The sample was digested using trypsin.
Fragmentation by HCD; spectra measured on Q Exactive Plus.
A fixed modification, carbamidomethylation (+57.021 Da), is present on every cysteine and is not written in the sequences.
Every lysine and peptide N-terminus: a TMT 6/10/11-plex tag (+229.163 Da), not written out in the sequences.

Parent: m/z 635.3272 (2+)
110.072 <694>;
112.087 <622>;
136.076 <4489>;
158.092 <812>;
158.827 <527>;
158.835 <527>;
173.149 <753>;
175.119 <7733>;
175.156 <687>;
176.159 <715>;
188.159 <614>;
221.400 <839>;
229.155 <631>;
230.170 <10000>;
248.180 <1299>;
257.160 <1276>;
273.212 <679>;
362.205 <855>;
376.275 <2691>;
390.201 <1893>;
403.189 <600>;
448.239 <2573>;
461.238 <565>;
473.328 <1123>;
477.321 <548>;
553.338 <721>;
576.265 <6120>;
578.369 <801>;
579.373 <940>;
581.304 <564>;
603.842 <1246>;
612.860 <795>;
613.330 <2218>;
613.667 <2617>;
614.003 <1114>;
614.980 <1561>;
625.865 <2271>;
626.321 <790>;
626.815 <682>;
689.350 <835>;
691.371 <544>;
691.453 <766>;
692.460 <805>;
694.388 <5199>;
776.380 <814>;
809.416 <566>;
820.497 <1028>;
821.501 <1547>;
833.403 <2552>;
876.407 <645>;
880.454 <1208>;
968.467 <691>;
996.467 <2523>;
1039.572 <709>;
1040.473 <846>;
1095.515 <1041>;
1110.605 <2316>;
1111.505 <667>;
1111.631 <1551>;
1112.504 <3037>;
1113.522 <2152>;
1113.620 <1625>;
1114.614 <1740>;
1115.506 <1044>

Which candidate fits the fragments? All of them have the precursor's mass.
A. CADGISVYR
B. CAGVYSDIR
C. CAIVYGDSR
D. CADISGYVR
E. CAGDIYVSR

D. Compare the matched b and y ions: 9 for A, 6 for B, 6 for C, 12 for D and 6 for E.

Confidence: confident, 99%
Peak identities:
mz,ion
175.119,y1
581.304,y5
694.388,y6
809.416,y7
880.454,y8
390.201,b1
461.238,b2
576.265,b3
689.350,b4
776.380,b5
833.403,b6
996.467,b7
158.092,y1-NH3
257.160,y2-NH3
362.205,a1
968.467,a7
626.321,precursor-H2O 2+
626.815,precursor-NH3 2+
112.087,imm. R-NH3
136.076,imm. Y
230.170,whole tag